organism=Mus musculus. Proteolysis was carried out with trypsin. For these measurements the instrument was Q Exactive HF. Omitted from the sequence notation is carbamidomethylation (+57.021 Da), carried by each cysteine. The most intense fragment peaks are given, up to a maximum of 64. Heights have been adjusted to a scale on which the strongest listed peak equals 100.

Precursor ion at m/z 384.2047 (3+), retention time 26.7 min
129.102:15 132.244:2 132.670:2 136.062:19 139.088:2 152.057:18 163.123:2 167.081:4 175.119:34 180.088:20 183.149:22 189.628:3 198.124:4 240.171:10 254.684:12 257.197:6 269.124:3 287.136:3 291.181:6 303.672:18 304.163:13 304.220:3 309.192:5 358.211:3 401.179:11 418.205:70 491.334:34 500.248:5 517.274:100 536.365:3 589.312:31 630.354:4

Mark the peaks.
[(517.274, "y4"), (418.205, "y3"), (175.119, "y1"), (129.102, "b2²⁺"), (304.163, "y2"), (401.179, "y3-NH3"), (240.171, "b2-NH3"), (257.197, "b2"), (500.248, "y4-NH3"), (630.354, "y5"), (287.136, "y2-NH3")]

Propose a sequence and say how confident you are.
KKS(+79.97)PIVNER - 99%

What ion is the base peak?
m/z 517.274 is assigned as y4, that is, the last 4 residues (VNER), charge 1+.

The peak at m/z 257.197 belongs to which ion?
The m/z 257.197 peak is b2, meaning the first 2 residues (KK), charge 1+.